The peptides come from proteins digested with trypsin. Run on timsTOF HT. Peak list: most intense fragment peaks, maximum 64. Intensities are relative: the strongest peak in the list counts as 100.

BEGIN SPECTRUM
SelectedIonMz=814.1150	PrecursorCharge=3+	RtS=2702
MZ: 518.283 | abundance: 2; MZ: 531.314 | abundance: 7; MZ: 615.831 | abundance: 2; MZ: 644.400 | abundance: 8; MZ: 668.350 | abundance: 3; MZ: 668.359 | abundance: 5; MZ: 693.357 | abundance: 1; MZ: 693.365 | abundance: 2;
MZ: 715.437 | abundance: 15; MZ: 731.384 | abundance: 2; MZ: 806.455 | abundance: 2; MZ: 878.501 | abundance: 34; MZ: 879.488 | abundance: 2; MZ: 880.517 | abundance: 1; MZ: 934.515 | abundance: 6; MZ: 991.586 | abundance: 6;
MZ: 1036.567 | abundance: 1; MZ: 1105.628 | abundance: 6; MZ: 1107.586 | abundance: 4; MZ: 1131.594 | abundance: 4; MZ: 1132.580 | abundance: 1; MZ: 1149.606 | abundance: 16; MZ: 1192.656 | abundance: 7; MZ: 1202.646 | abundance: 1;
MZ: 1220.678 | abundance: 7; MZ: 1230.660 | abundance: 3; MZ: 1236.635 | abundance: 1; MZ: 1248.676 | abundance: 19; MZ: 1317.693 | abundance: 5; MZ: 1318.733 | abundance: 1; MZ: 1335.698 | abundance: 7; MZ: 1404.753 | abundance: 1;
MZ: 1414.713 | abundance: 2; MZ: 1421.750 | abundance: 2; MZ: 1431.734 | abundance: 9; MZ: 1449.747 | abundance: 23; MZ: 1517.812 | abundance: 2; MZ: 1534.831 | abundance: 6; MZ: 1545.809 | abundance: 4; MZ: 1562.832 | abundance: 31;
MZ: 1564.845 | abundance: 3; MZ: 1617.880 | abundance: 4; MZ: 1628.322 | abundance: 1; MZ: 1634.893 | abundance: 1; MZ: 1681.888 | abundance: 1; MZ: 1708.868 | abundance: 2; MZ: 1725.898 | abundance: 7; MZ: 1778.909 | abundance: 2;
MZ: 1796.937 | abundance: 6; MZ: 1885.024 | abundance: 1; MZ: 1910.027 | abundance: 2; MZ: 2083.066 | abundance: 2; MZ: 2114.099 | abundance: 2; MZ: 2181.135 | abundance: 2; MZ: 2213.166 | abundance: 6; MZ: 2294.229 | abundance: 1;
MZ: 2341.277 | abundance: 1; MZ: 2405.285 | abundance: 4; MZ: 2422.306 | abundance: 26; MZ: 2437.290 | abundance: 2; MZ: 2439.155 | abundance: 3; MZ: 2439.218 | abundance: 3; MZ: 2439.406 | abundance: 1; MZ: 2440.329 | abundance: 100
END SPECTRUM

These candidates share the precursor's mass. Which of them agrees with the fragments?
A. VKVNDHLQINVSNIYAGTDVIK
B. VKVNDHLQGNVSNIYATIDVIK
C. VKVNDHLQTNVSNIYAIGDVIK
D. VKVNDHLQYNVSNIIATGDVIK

Chosen: C (VKVNDHLQTNVSNIYAIGDVIK).

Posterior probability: 0.99
Marked peaks: b9++ at 518.283, y5+ at 531.314, b11-H2O++ at 615.831, y6+ at 644.400, b12++ at 668.350, b6+ at 693.365, y7+ at 715.437, b7+ at 806.455, y8+ at 878.501, b8+ at 934.515, y9+ at 991.586, y10+ at 1105.628, b10-H2O+ at 1131.594, b10-NH3+ at 1132.580, b10+ at 1149.606, y11+ at 1192.656, a11+ at 1220.678, b11-H2O+ at 1230.660, b11+ at 1248.676, b12-H2O+ at 1317.693, b12+ at 1335.698, a13+ at 1421.750, b13-H2O+ at 1431.734, b13+ at 1449.747, a14+ at 1534.831, b14-NH3+ at 1545.809, b14+ at 1562.832, y15+ at 1634.893, b15-NH3+ at 1708.868, b15+ at 1725.898, b16-H2O+ at 1778.909, b16+ at 1796.937, y17+ at 1885.024, b17+ at 1910.027, y19+ at 2114.099, b20+ at 2181.135, y20+ at 2213.166, b21+ at 2294.229, y21+ at 2341.277, precursor+ at 2440.329